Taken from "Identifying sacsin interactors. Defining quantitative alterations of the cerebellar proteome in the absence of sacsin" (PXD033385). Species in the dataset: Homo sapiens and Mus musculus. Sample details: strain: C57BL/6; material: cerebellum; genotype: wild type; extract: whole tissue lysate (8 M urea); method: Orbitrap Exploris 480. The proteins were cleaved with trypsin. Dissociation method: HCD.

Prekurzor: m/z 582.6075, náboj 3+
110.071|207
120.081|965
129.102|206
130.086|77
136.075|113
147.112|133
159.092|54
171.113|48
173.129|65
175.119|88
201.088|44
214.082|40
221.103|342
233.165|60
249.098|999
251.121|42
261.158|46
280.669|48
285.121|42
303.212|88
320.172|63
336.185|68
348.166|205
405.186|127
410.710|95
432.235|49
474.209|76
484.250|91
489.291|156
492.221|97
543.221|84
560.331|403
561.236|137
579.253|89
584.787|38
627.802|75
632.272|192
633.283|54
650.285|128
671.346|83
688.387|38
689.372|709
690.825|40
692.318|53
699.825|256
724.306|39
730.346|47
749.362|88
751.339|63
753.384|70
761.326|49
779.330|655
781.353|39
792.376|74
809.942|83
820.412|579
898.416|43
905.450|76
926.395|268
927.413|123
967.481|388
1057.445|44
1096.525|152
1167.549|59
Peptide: (pyro)-QHVGSSAEFMEAWRK (near certain, 99%)
Modified residues: cyclisation to pyroglutamate on the N-terminus
Molecular formula: C77H112N22O23S
Precursor mass error: +0.9 ppm
Share of listed intensity explained: 85%
Cleavages seen: 13 of 14
Observed mass: 1744.801 Da
Peak identities:
110.071|207 [Imm-H]
120.081|965 [Imm-F]
129.102|206 [y1-H2O+]
130.086|77 [y1-NH3+]
136.075|113 [?]
147.112|133 [y1+]
159.092|54 [Imm-W]
171.113|48 [?]
173.129|65 [?]
175.119|88 [?]
201.088|44 [internal AE]
214.082|40 [?]
221.103|342 [a2+]
233.165|60 [?]
249.098|999 [b2+]
251.121|42 [?]
261.158|46 [?]
280.669|48 [y4++]
285.121|42 [?]
303.212|88 [y2+]
320.172|63 [a3+]
336.185|68 [y5-H2O++]
348.166|205 [b3+]
405.186|127 [b4+]
410.710|95 [y6++]
432.235|49 [?]
474.209|76 [b5-H2O+]
484.250|91 [y7++]
489.291|156 [y3+]
492.221|97 [b5+]
543.221|84 [?]
560.331|403 [y4+]
561.236|137 [b6-H2O+]
579.253|89 [b6+]
584.787|38 [?]
627.802|75 [y10++]
632.272|192 [b7-H2O+]
633.283|54 [?]
650.285|128 [b7+]
671.346|83 [?]
688.387|38 [?]
689.372|709 [y5+]
690.825|40 [y12-H2O++]
692.318|53 [?]
699.825|256 [y12++]
724.306|39 [?]
730.346|47 [?]
749.362|88 [y13++]
751.339|63 [a8+]
753.384|70 [?]
761.326|49 [b8-H2O+]
779.330|655 [b8+]
781.353|39 [?]
792.376|74 [?]
809.942|83 [?]
820.412|579 [y6+]
898.416|43 [?]
905.450|76 [?]
926.395|268 [b9+]
927.413|123 [?]
967.481|388 [y7+]
1057.445|44 [b10+]
1096.525|152 [y8+]
1167.549|59 [y9+]